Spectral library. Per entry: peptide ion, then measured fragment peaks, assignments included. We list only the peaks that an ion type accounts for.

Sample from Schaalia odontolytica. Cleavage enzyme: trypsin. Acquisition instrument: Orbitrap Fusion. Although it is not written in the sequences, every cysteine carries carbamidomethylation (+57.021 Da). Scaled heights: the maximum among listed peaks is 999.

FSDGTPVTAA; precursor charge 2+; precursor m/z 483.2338
120.080; 840 F immonium | 161.092; 859 y_2 | 207.112; 318 a_2 | 235.108; 165 b_2 | 262.138; 343 y_3 | 280.165; 697 internal TPV-H2O
298.176; 355 internal TPV | 490.192; 999 b_5-H2O | 508.205; 555 b_5 | 587.245; 310 b_6-H2O | 605.257; 342 b_6 | 686.313; 375 b_7-H2O
787.363; 219 b_8-H2O
Certainty: secure

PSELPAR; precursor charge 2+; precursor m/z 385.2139
157.097; 95 a_2 | 169.097; 59 internal PA | 175.119; 154 y_1 | 183.149; 49 internal LP-CO | 185.092; 54 b_2 | 211.144; 63 internal LP
296.123; 46 b_3-H2O | 314.133; 44 b_3 | 326.181; 191 y_3-NH3 | 343.208; 186 y_3 | 456.292; 280 y_4 | 567.326; 43 y_5-H2O
585.334; 275 y_5 | 654.358; 68 y_6-H2O | 672.367; 999 y_6
Certainty: secure

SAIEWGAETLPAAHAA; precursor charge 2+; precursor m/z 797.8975
159.076; 47 b_2 | 159.091; 49 W immonium | 209.103; 44 internal AH | 243.134; 101 internal IE | 272.160; 189 b_3 | 298.151; 149 y_3
369.187; 66 y_4 | 373.207; 48 a_4 | 377.192; 84 internal PAAH | 383.193; 48 b_4-H2O | 401.202; 186 b_4 | 444.189; 44 internal EWGA
448.230; 125 internal PAAHA | 537.278; 900 y_6 | 559.286; 49 a_5 | 587.277; 79 b_5 | 644.299; 51 b_6 | 650.361; 153 y_7
715.338; 45 b_7 | 751.412; 208 y_8 | 862.438; 79 y_9-H2O | 880.451; 282 y_9 | 927.422; 39 b_9-H2O | 951.487; 224 y_10
990.495; 66 y_11-H2O | 1008.510; 999 y_11 | 1194.587; 587 y_12 | 1323.624; 166 y_13
Certainty: secure